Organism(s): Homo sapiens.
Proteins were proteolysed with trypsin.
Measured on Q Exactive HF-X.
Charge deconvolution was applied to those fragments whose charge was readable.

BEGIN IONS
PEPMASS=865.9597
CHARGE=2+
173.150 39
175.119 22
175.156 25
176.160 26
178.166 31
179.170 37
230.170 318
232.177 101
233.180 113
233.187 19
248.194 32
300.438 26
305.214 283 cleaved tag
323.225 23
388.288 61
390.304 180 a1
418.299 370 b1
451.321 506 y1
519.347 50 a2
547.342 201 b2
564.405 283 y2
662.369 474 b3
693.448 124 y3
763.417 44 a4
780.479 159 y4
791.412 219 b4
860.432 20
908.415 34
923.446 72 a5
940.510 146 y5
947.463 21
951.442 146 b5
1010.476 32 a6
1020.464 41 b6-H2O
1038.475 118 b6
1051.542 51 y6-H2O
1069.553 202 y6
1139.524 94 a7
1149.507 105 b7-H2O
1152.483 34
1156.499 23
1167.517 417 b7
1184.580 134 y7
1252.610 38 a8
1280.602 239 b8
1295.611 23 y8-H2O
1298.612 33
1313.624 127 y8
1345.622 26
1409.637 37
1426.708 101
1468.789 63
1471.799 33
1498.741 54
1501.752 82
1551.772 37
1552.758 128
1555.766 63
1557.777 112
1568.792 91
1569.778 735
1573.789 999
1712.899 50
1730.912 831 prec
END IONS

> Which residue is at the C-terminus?
Lysine, written K.

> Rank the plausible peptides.
1) (+304.21)-LEDEC(+57.02)SELK(+304.21) (99%)

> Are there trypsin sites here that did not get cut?
The peptide contains none.